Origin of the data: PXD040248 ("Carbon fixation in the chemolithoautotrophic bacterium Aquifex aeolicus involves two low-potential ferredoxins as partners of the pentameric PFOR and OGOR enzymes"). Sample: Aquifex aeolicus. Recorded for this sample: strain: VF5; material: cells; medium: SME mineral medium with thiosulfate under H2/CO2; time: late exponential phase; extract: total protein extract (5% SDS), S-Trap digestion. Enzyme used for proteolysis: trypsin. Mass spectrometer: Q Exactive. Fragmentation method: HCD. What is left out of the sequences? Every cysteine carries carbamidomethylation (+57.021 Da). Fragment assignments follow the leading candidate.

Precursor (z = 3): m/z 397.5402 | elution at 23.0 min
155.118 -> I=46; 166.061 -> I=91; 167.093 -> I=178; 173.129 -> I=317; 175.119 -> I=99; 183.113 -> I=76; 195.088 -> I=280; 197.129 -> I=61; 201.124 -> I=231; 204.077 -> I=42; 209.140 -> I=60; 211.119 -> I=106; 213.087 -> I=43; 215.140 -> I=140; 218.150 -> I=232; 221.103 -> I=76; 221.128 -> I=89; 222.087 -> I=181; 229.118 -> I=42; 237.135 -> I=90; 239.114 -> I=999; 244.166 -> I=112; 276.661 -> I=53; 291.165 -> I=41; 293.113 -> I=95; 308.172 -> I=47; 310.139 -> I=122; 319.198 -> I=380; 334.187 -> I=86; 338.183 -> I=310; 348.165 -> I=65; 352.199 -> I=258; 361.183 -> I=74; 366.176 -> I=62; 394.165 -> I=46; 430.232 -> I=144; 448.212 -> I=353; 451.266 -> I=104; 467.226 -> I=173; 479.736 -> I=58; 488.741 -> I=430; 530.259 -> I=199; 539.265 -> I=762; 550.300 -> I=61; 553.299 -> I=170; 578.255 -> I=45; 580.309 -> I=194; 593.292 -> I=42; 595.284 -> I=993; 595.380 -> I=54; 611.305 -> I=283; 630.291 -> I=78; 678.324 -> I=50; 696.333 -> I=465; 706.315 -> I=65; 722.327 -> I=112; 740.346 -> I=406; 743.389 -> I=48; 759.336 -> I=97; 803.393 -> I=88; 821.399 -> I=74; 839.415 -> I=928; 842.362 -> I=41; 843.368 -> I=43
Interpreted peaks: 239.114 (int TH) | 839.415 (y(7)) | 539.265 (y(9)^2+) | 488.741 (y(8)^2+) | 740.346 (y(6)) | 319.198 (y(3)) | 338.183 (int THV) | 611.305 (y(5)) | 352.199 (b(3)) | 218.150 (y(2)) | 201.124 (y(2)-NH3) | 530.259 (y(9)-H2O^2+) | 580.309 (b(5)) | 467.226 (int THVE) | 430.232 (y(4)-H2O) | 215.140 (b(2)) | 211.119 (int TH-CO) | 451.266 (b(4)) | 293.113 (int EY) | 237.135 (int HV) | 334.187 (b(3)-H2O) | 221.103 (int TH-H2O) | 821.399 (y(7)-H2O) | 348.165 (int HVE-H2O) | 366.176 (int HVE) | 197.129 (b(2)-H2O) | 209.140 (int HV-CO) | 479.736 (y(8)-H2O^2+) | 229.118 (int VE) | 593.292 (y(5)-H2O)
Best match: ITHVEYETAK
Conf.: 0.99
Modifications: none | Elemental formula: C53H83N13O18 | Calculated monoisotopic mass: 1189.5979 Da | Intensity explained: 60% | Backbone bonds with an ion: 7 of 9 | From protein: Elongation factor Tu (tufA, O66429) | Neutral mass: 1189.599 Da | Residues the ladder does not order: Y6-E7, A9-K10